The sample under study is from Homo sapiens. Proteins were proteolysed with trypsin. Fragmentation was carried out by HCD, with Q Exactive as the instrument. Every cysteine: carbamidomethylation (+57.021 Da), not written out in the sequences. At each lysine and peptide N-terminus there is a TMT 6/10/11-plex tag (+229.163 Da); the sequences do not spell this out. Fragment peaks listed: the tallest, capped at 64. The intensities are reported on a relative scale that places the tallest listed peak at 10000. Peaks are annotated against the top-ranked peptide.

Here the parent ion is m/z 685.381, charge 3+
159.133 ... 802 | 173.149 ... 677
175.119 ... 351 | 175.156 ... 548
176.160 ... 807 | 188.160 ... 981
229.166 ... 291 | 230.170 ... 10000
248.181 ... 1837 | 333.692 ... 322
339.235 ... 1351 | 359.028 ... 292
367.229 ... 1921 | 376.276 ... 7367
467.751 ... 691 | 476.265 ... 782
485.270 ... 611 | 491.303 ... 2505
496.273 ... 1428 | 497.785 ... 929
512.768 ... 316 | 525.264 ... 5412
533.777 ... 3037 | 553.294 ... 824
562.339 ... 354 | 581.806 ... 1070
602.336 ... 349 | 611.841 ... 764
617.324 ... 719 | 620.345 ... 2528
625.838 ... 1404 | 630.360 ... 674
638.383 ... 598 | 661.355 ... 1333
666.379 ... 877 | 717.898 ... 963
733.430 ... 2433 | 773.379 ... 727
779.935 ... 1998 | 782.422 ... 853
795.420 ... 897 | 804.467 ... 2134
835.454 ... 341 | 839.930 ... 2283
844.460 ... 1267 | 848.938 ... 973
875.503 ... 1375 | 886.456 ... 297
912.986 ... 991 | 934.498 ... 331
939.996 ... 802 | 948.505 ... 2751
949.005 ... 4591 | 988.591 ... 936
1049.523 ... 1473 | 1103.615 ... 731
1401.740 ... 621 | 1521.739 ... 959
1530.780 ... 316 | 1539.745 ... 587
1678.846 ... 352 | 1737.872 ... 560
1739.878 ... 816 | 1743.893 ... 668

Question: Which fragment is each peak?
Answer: 376.28 [y1], 491.30 [y2], 620.35 [y3], 733.43 [y4], 804.47 [y5], 875.50 [y6], 988.59 [y7], 1103.62 [y8], 630.36 [y9^2], 779.94 [y12^2], 844.46 [y13^2], 367.23 [b1], 496.27 [b2], 553.29 [b3], 666.38 [b4], 333.69 [b4^2], 795.42 [b5], 476.27 [b6^2], 533.78 [b7^2], 625.84 [b9^2], 661.36 [b10^2], 717.90 [b11^2], 782.42 [b12^2], 1678.85 [b13], 839.93 [b13^2], 602.34 [y3-H2O], 835.45 [y13-H2O^2], 934.50 [b6-NH3], 467.75 [b6-NH3^2], 1049.52 [b7-NH3], 525.26 [b7-NH3^2], 581.81 [b8-NH3^2], 617.32 [b9-NH3^2], 339.24 [a1], 638.38 [a4], 230.17 [intact tag]

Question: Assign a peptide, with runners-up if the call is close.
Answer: HEGLERDLAALEDK (confidence 99%)

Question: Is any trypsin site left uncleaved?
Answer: No cut occurred after R6, so the count is 1.